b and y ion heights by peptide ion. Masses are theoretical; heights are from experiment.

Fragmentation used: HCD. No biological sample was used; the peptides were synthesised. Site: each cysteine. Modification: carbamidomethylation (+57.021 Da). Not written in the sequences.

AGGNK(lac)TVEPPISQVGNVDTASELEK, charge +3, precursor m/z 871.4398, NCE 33
147.1128 : 28 [y1]
276.1554 : 13 [y2]
300.1302 : 6 [b4]
389.2395 : 18 [y3]
415.2061 : 6 [b8++]
463.7325 : 13 [b9++]
500.2463 : 21 [b5]
512.2589 : 12 [b10++]
518.2820 : 6 [y4]
601.2940 : 8 [b6]
605.3141 : 29 [y5]
676.3463 : 13 [b13++]
676.3512 : 13 [y6]
725.8804 : 4 [b14++]
777.3989 : 33 [y7]
829.4050 : 59 [b8]
892.4258 : 70 [y8]
892.4573 : 70 [y17++]
926.4578 : 17 [b9]
991.4942 : 20 [y9]
1004.5027 : 4 [b20++]
1105.5371 : 17 [y10]
1136.5946 : 11 [b11]
1162.5586 : 100 [y11]
1261.6271 : 28 [y12]
1351.6852 : 6 [b13]
1389.6857 : 6 [y13]
1476.7177 : 14 [y14]

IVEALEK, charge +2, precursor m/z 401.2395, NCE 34
147.1128 : 100 [y1]
213.1598 : 28 [b2]
276.1554 : 60 [y2]
389.2395 : 26 [y3]
413.2395 : 4 [b4]
460.2766 : 31 [y4]
589.3192 : 48 [y5]
688.3876 : 37 [y6]

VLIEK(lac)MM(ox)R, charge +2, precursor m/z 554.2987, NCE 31
175.1190 : 53 [y1]
213.1598 : 100 [b2]
322.1544 : 6 [y2]
326.2438 : 7 [b3]
327.1591 : 3 [y4++]
391.6804 : 1 [y5++]
448.2224 : 20 [y6++]
453.1948 : 21 [y3]
504.7645 : 1 [y7++]
653.3109 : 26 [y4]
655.4025 : 1 [b5]
782.3535 : 66 [y5]
786.4430 : 1 [b6]
895.4376 : 88 [y6]
1008.5217 : 7 [y7]

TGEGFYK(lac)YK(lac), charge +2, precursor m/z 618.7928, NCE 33
159.0764 : 14 [b2]
219.1339 : 90 [y1]
288.1190 : 6 [b3]
345.1405 : 5 [b4]
382.1973 : 100 [y2]
492.2089 : 7 [b5]
568.2689 : 3 [y8++]
582.3134 : 15 [y3]
655.2722 : 5 [b6]
745.3767 : 3 [y4]
855.3883 : 3 [b7]

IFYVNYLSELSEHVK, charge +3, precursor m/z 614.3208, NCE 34
147.1128 : 29 [y1]
246.1812 : 9 [y2]
261.1598 : 37 [b2]
383.2401 : 24 [y3]
424.2231 : 12 [b3]
512.2827 : 10 [y4]
599.3148 : 39 [y5]
712.3988 : 27 [y6]
841.4414 : 27 [y7]
928.4734 : 100 [y8]
1041.5575 : 42 [y9]
1204.6208 : 26 [y10]
1318.6637 : 34 [y11]

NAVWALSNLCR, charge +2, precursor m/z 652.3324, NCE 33
175.1190 : 23 [y1]
186.0873 : 40 [b2]
285.1557 : 50 [b3]
335.1496 : 3 [y2]
417.2185 : 6 [y7++]
448.2337 : 4 [y3]
471.2350 : 4 [b4]
542.2722 : 5 [b5]
562.2766 : 5 [y4]
649.3086 : 29 [y5]
762.3927 : 32 [y6]
833.4298 : 56 [y7]
1019.5091 : 100 [y8]
1118.5775 : 12 [y9]

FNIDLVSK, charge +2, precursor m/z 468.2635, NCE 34
147.1128 : 98 [y1]
234.1448 : 100 [y2]
262.1186 : 57 [b2]
333.2133 : 46 [y3]
446.2973 : 30 [y4]
561.3243 : 50 [y5]
674.4083 : 46 [y6]
788.4512 : 39 [y7]

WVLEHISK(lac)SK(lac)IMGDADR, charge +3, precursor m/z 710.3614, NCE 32
175.1190 : 31 [y1]
181.0951 : 3 [y3++]
286.1550 : 16 [b2]
332.6396 : 3 [y6++]
333.1739 : 1 [b5++]
361.1830 : 22 [y3]
389.1816 : 1 [y7++]
476.2100 : 10 [y4]
528.2817 : 3 [b4]
533.2314 : 54 [y5]
664.2719 : 100 [y6]
665.3406 : 6 [b5]
676.8641 : 2 [b10++]
777.3560 : 51 [y7]
778.4246 : 10 [b6]
801.4012 : 5 [y13++]
865.4567 : 4 [b7]
920.4691 : 1 [b15++]
922.4645 : 14 [y15++]
971.9988 : 3 [y16++]
977.4720 : 13 [y8]
1064.5040 : 12 [y9]
1065.5728 : 6 [b8]
1152.6047 : 22 [b9]
1264.6201 : 1 [y10]
1351.6522 : 6 [y11]
1464.7363 : 1 [y12]

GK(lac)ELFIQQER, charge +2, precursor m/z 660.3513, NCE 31
175.1190 : 34 [y1]
258.1448 : 100 [b2]
304.1616 : 10 [y2]
337.1850 : 1 [y5++]
387.1874 : 74 [b3]
410.7192 : 2 [y6++]
432.2201 : 25 [y3]
467.2613 : 1 [y7++]
500.2715 : 12 [b4]
531.7825 : 1 [y8++]
560.2787 : 44 [y4]
573.2955 : 1 [b9++]
647.3399 : 7 [b5]
673.3628 : 58 [y5]
760.4240 : 1 [b6]
820.4312 : 84 [y6]
888.4825 : 1 [b7]
933.5153 : 72 [y7]
1016.5411 : 1 [b8]
1062.5579 : 85 [y8]

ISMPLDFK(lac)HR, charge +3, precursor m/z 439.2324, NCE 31
175.1190 : 20 [y1]
201.1234 : 50 [b2]
312.1779 : 20 [y2]
330.1848 : 3 [y4++]
387.6983 : 5 [y5++]
444.2403 : 19 [y6++]
492.7667 : 100 [y7++]
512.2939 : 9 [y3]
558.2869 : 4 [y8++]
571.2892 : 1 [b9++]
601.8030 : 6 [y9++]
659.3624 : 20 [y4]
774.3893 : 40 [y5]
804.3961 : 2 [b7]
887.4734 : 23 [y6]
984.5261 : 32 [y7]